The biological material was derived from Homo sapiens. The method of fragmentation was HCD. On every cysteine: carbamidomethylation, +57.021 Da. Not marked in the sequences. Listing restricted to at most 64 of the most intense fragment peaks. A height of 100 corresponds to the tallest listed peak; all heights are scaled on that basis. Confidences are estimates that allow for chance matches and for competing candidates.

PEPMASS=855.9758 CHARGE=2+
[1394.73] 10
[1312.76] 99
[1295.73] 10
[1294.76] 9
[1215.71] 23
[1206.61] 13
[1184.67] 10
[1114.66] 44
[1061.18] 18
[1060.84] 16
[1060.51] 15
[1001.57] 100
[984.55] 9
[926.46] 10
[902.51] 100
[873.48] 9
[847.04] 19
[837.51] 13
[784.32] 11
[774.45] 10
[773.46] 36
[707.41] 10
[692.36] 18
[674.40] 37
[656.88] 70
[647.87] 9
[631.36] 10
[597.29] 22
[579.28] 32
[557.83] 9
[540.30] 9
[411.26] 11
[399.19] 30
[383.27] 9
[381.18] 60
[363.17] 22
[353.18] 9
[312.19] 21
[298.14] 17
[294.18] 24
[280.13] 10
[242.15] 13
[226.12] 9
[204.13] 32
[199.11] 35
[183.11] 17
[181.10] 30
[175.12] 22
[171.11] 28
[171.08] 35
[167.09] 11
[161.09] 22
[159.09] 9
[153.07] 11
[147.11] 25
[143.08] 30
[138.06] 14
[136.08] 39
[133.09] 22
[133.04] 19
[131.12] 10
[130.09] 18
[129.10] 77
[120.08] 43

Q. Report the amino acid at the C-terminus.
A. K (lysine).

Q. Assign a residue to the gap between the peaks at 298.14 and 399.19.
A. The gap is 101.05, which matches threonine (T), residue mass 101.05.

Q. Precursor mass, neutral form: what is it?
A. Taking the proton mass 1.00728 off the m/z and then multiplying by 2 gives 1709.937 Da.

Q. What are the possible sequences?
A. [-17.0265]-QVSTPTLVEVSRNLGK
How sure: confident
Other possibilities: none

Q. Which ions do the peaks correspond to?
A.
  1001.57 y9
  902.51 y8
  1312.76 y12
  129.10 y1-H2O
  656.88 y12 2+
  381.18 b4-H2O
  1114.66 y10
  674.40 y6
  773.46 y7
  199.11 int(TP)
  579.28 b6-H2O
  204.13 y2
  399.19 b4
  181.10 int(TP-H2O)
  171.11 int(LG)
  147.11 y1
  294.18 int(PTL-H2O)
  1215.71 y11
  597.29 b6
  312.19 int(PTL)
  130.09 y1-NH3
  692.36 b7-H2O
  298.14 b3
  183.11 a2
  411.26 int(PTLV)
  707.41 y13 2+
  1295.73 y12-NH3
  280.13 b3-H2O
  1394.73 b13
  1294.76 y12-H2O
  557.83 y10 2+
  984.55 y9-NH3
  540.30 int(PTLVE)
  647.87 y12-H2O 2+

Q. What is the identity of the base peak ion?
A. Peak at m/z 1001.57, assigned y9: the last 9 residues (VEVSRNLGK), charge 1+.

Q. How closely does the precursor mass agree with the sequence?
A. Calculated m/z 855.9729 implies an error of +3.4 ppm.